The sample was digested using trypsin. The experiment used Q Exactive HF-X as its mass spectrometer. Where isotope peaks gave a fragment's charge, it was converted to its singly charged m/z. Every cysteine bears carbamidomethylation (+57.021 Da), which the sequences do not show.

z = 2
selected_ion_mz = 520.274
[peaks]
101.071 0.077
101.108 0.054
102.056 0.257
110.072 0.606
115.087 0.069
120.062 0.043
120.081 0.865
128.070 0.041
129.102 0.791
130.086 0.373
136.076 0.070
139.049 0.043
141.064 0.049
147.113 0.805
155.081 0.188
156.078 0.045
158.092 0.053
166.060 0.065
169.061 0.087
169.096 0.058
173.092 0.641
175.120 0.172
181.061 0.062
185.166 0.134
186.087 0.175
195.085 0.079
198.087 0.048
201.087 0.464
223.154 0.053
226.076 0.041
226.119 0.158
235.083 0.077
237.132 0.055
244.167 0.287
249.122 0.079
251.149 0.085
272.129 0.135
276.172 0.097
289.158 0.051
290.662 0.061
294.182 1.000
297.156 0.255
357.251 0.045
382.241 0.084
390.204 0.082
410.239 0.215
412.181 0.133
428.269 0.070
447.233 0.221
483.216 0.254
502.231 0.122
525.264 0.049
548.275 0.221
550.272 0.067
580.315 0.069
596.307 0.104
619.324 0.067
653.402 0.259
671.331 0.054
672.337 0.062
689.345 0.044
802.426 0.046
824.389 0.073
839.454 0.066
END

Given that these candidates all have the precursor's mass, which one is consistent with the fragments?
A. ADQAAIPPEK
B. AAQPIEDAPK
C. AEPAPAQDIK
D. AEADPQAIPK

Best fit: D
For the b and y ions, the match counts are 1 for A, 2 for B, 3 for C and 7 for D.

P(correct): 99%
Fragment assignments: 101.07 -> Q immonium, 101.11 -> K immonium, 102.06 -> E immonium, 129.10 -> y1-18, 130.09 -> y1-17, 147.11 -> y1, 173.09 -> a2, 201.09 -> b2, 244.17 -> y2, 272.13 -> b3, 297.16 -> int(PQA), 357.25 -> y3, 410.24 -> int(PQAI), 412.18 -> int(ADPQ), 653.40 -> y6, 839.45 -> y8